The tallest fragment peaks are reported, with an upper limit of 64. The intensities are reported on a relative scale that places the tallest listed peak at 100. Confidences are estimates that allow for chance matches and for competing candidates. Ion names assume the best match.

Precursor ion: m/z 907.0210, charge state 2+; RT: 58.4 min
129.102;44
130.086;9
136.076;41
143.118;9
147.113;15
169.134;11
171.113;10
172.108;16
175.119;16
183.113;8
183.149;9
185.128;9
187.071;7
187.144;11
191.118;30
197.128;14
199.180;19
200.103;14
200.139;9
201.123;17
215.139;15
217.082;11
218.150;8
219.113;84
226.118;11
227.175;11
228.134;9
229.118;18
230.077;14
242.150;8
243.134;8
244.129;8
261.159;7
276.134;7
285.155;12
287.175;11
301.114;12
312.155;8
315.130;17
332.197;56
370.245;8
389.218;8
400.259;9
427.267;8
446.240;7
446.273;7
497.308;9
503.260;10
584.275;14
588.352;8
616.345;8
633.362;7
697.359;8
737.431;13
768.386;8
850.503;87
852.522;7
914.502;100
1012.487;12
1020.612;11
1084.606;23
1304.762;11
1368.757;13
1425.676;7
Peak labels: y1-H2O = 129.102, y1-NH3 = 130.086, y1 = 147.113, a2 = 191.118, y2-H2O = 200.139, y2-NH3 = 201.123, y2 = 218.150, b2 = 219.113, int IGG = 228.134, int IGGG = 285.155, b3 = 332.197, b4-H2O = 427.267, int PPM[Oxidation]LE = 584.275, a7 = 588.352, b7 = 616.345, int PPM[Oxidation]LEL = 697.359, y8-CH4SO = 850.503, y8 = 914.502, y10-CH4SO = 1020.612, y10 = 1084.606, y14-CH4SO = 1304.762, y14 = 1368.757
First choice: AFLIGGGIGIPPM[Oxidation]LELAK - fairly confident, 90%
Modifications: oxidation on M13
Chemical formula: C85H141N19O22S
Calculated mass: 1812.0219 Da
Error: +3.0 ppm
Residues the ladder does not order: A1-F2, G9-I10, P11-L16
Probably mixed in: M[Oxidation]NNATIIDTMVNDALTDAFNHYHM[Oxidation]MITAENVC[Carbamidomethyl]DKYGITR (5+, m/z 908.02): y1 = 175.119, y4 = 446.273, y6 = 737.431, y8 = 1012.487, y12 = 1425.676

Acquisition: Derived from Roseburia intestinalis L1-82. Sample conditions: strain: L1-82; genome: PRJNA30005; medium: YCFA with 0.5% glucose; time: mid-exponential phase. Protein digestion was performed with trypsin. Spectra from Q Exactive, fragmentation method HCD.